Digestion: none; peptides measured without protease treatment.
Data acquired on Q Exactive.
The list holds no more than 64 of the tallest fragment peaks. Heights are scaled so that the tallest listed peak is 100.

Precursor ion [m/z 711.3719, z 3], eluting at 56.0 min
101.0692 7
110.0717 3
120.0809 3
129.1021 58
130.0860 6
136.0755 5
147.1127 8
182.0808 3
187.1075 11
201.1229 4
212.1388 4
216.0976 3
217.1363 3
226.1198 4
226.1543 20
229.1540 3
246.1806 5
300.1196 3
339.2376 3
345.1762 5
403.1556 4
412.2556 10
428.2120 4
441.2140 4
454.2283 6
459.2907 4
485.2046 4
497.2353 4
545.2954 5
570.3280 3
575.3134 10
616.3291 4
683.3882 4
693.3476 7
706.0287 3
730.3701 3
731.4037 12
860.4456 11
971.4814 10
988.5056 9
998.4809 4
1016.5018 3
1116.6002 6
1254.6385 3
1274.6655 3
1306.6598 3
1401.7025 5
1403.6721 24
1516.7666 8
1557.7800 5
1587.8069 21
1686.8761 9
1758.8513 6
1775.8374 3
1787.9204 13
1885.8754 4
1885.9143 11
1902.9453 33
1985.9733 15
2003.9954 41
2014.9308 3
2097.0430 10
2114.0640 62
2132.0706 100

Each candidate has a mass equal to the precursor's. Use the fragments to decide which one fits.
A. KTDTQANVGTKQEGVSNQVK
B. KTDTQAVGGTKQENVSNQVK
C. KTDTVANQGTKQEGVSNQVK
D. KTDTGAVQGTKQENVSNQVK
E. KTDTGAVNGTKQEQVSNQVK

Candidate C: KTDTVANQGTKQEGVSNQVK.

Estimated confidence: high
Assigned peaks: y1-H2O (129.1021) | y19 (2003.9954) | y18 (1902.9453) | y15 (1587.8069) | b19 (1985.9733) | y17 (1787.9204) | y7 (731.4037) | y18-NH3 (1885.9143) | VS internal (187.1075) | y8 (860.4456) | y5 (575.3134) | y9-NH3 (971.4814) | y16 (1686.8761) | y9 (988.5056) | y1 (147.1127) | y14 (1516.7666) | y13-NH3²⁺ (693.3476) | Q immonium (101.0692) | b17 (1758.8513) | y10 (1116.6002) | y1-NH3 (130.0860) | y2 (246.1806) | b3 (345.1762) | b15 (1557.7800) | b13 (1401.7025) | b5 (545.2954) | TV internal (201.1229) | b4-H2O (428.2120) | b6 (616.3291) | b2-H2O (212.1388) | b10-H2O (998.4809) | b10 (1016.5018) | b12-H2O (1254.6385) | y12 (1274.6655) | y2-NH3 (229.1540) | b7 (730.3701)